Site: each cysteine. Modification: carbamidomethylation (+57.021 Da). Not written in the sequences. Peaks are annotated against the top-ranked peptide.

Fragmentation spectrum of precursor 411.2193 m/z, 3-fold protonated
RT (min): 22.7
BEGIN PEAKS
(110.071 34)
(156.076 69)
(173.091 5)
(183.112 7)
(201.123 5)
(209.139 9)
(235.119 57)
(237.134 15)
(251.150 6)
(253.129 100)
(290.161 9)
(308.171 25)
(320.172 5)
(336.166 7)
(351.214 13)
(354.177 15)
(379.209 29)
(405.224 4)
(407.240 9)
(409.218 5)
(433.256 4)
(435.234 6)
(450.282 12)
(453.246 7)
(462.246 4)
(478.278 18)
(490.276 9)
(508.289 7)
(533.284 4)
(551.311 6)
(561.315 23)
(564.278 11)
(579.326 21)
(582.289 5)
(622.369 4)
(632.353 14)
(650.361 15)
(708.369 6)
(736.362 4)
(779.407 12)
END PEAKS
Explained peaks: [(156.076, "y1"), (253.129, "y2"), (354.177, "y3"), (453.246, "y4"), (582.289, "y5"), (379.209, "b4"), (478.278, "b5"), (579.326, "b6"), (650.361, "b7"), (779.407, "b8"), (235.119, "y2-H2O"), (336.166, "y3-H2O"), (435.234, "y4-H2O"), (564.278, "y5-H2O"), (736.362, "y7-H2O"), (561.315, "b6-H2O"), (632.353, "b7-H2O"), (351.214, "a4"), (450.282, "a5"), (622.369, "a7"), (173.091, "int TA"), (183.112, "int VT-H2O"), (201.123, "int VT"), (209.139, "int HV-CO"), (237.134, "int HV"), (251.150, "int IH"), (308.171, "int GIH"), (407.240, "int GIHV"), (409.218, "int HVTA"), (110.071, "imm(H)")]
Ranking:
#1 AGIHVTAEVTPH (0.99)
Formula: C54H86N16O17 | Monoisotopic mass: 1230.6357 Da | Precursor mass error: +0.3 ppm | Matched intensity: 91% | Backbone bonds with an ion: 8 of 11 | Neutral mass: 1230.636 Da | Order taken from the database: A1-H4

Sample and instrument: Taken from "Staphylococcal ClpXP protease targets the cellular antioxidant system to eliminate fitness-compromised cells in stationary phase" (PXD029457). The biological material was derived from Staphylococcus aureus. The sample was digested using trypsin. The instrument used was Orbitrap Fusion Lumos.